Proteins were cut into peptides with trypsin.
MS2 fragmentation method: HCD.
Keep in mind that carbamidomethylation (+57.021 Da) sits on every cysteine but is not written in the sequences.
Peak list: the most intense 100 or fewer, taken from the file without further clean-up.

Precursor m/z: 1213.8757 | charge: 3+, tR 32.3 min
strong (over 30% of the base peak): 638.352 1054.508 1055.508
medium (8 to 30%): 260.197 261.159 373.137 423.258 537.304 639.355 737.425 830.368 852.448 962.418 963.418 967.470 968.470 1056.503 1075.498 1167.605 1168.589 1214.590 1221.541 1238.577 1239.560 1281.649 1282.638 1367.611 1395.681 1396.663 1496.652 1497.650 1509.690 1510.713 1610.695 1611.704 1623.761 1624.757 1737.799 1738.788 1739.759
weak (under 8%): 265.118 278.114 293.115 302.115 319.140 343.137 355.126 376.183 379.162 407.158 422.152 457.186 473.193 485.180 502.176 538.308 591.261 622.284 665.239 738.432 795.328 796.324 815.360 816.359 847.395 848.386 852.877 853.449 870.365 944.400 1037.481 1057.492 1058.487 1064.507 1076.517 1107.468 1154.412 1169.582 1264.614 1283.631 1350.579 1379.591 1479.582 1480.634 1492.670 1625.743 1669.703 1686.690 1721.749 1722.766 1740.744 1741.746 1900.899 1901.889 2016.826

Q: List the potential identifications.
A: FLDDNKNDLYEENEYNNNNNISDDVTNYIK
Confidence: 99%

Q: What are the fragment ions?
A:
260.197 → y2
261.159 → b2
265.118 → int YE-CO
278.114 → int YN
293.115 → int YE
343.137 → int NNN
355.126 → int EEN-H2O
373.137 → int EEN
376.183 → b3
379.162 → int TNY
407.158 → int NEY
422.152 → int YEE
423.258 → y3
473.193 → b8-NH3^2
502.176 → int EENE
537.304 → y4
538.308 → y4+i
638.352 → y5
639.355 → y5+i
737.425 → y6
738.432 → y6+i
830.368 → b7-NH3
847.395 → b7
852.448 → y7
853.449 → y7+i
870.365 → b14^2
944.400 → b8-H2O
962.418 → b8
963.418 → b8+i
967.470 → y8
968.470 → y8+i
1037.481 → y9-NH3
1054.508 → y9
1055.508 → y9+i
1056.503 → y9+2i
1057.492 → b9-H2O
1058.487 → b9-NH3
1075.498 → b9
1167.605 → y10
1221.541 → b10-NH3
1238.577 → b10
1264.614 → y11-NH3
1281.649 → y11
1350.579 → b11-NH3
1367.611 → b11
1395.681 → y12
1492.670 → y13-NH3
1496.652 → b12
1497.650 → b12+i
1509.690 → y13
1610.695 → b13
1611.704 → b13+i
1623.761 → y14
1624.757 → y14+i
1721.749 → b14-H2O
1722.766 → b14-H2O+i
1737.799 → y15
1738.788 → y15+i
1739.759 → b14
1900.899 → y16
1901.889 → y16+i
2016.826 → b16

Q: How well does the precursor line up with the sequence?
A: Theoretical m/z = 1213.8713, thus error = +3.6 ppm.

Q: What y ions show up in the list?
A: y2, y3, y4, y5, y6, y7, y8, y9, y10, y11, y12, y13, y14, y15 and y16.

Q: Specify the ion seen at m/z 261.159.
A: mz=261.159; ion=b2; description=the first 2 residues (FL), charge 1+

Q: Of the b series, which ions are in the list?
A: b2, b3, b7, b8, b9, b10, b11, b12, b13, b14 and b16.